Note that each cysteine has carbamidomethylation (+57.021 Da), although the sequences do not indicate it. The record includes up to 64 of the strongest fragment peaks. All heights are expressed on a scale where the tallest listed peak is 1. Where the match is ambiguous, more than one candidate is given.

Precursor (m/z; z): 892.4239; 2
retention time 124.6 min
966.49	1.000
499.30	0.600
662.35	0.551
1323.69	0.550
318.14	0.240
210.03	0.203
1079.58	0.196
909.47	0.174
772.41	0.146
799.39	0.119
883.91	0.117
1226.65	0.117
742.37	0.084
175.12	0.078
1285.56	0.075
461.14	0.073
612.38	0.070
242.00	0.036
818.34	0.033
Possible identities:
1. GENCPFIGHCLPGAVR [confident]
Elemental formula: C76H118N24O22S2
Error: +2.2 ppm
Share of listed intensity explained: 89%
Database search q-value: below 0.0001
Observed mass: 1782.833 Da
Residues whose order the peaks leave open: G1-E2, P12-V15
Marked peaks: y1 +R = 175.12; y5 = 499.30; y6 +L = 612.38; y7 +C = 772.41; y8 +H = 909.47; y9 +G = 966.49; y10 +I = 1079.58; y11 +F = 1226.65; y12 +P = 1323.69; y12^2 = 662.35; y13^2 +C = 742.37; y14^2 +N = 799.39; b4 = 461.14; b7 +PFI = 818.34; b11 = 1285.56; precursor-17^2 = 883.91

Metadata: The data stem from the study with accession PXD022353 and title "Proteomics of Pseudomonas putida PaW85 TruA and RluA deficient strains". The sample was obtained from Pseudomonas putida KT2440. The sample: strain: PaW85 (KT2440 isogenic); material: whole cells; genotype: wild type; medium: M9 glucose + casamino acids; time: mid-log phase. Digestion enzyme: trypsin. Mass spectrometer: LTQ Orbitrap XL.